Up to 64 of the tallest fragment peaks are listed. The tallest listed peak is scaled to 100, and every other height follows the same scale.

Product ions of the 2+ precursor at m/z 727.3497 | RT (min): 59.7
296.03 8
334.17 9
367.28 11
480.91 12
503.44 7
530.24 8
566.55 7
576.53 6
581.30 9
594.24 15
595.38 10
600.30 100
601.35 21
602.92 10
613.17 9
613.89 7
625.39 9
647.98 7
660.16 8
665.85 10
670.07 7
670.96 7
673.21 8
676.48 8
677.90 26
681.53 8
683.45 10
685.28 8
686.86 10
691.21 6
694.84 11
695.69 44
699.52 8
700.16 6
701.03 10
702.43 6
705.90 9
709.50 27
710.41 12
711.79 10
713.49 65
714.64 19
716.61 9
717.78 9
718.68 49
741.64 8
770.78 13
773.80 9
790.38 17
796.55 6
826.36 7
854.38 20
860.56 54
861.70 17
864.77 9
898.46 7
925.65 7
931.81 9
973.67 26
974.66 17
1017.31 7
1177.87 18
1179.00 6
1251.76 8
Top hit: M[Oxidation]EGM[Oxidation]LFLPVEAGK
Certainty: very high, 99%
Mods: oxidation on M1 and oxidation on M4; Formula: C64H104N14O20S2; Calculated monoisotopic mass: 1452.6993 Da; Mass error: -9.9 ppm; Share of listed intensity explained: 45%; Backbone bonds with an ion: 6 of 12; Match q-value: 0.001; Protein: Treslin (TICRR, Q7Z2Z1); Species: Homo sapiens; Residues whose order the peaks leave open: M1-G3, V9-K13
Fragment ions:
m/z 600.30: y6
m/z 713.49: y7
m/z 860.56: y8
m/z 718.68: precursor-H2O++
m/z 973.67: y9
m/z 601.35: y6 isotope
m/z 854.38: b7
m/z 714.64: y7 isotope
m/z 974.66: y9 isotope
m/z 861.70: y8 isotope
m/z 594.24: b5
m/z 334.17: b3
m/z 503.44: y5
m/z 826.36: a7

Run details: Biological source: Homo sapiens. Peptides were produced with trypsin as the protease. Mass spectrometer LTQ Orbitrap Velos, fragmentation CID. Low-resolution MS/MS; allow 0.5 m/z on fragment masses.